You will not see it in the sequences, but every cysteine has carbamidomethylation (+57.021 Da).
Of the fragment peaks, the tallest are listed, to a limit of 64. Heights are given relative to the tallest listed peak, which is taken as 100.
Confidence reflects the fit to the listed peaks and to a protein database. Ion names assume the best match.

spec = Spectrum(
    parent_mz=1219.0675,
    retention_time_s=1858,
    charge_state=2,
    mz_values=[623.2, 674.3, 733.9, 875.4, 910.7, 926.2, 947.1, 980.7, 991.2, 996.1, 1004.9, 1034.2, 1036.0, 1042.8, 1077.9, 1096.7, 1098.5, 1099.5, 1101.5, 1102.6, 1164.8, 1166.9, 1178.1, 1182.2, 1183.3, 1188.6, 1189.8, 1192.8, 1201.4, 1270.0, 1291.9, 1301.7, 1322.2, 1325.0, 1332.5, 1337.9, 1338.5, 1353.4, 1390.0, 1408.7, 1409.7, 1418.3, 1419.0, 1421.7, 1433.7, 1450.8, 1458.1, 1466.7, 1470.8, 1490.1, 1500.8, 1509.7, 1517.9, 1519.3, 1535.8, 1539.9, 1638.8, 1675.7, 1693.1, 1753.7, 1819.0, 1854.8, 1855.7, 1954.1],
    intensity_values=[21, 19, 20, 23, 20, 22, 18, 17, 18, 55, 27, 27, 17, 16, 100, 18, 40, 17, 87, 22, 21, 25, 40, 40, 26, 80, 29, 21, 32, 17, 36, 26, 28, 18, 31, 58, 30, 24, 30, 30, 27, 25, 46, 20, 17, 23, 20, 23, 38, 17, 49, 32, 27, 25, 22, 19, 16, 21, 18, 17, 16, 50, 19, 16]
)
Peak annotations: 1101.5 (y9) | 1188.6 (y10) | 1854.8 (y16) | 1098.5 (y19^2+) | 1509.7 (y13) | 1408.7 (y12) | 1409.7 (y12 isotope) | 1034.2 (y18^2+) | 875.4 (y7) | 1102.6 (y9 isotope) | 1675.7 (b15) | 1855.7 (y16 isotope) | 1753.7 (y15) | 1433.7 (b13) | 1638.8 (y14)
Sequence: LQEIVTDETGYSPELESMMHK
Assignment confidence: 99%
Modifications: none
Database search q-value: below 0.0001

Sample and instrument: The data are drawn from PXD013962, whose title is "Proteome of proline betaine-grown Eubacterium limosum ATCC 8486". Derived from Eubacterium limosum. The sample: strain: ATCC 8486; material: cells; medium: defined medium with 50 mM proline betaine; treatment: growth substrate proline betaine. Digest: trypsin. These spectra were measured on Orbitrap Fusion. Fragment m/z values are accurate only to about 0.5.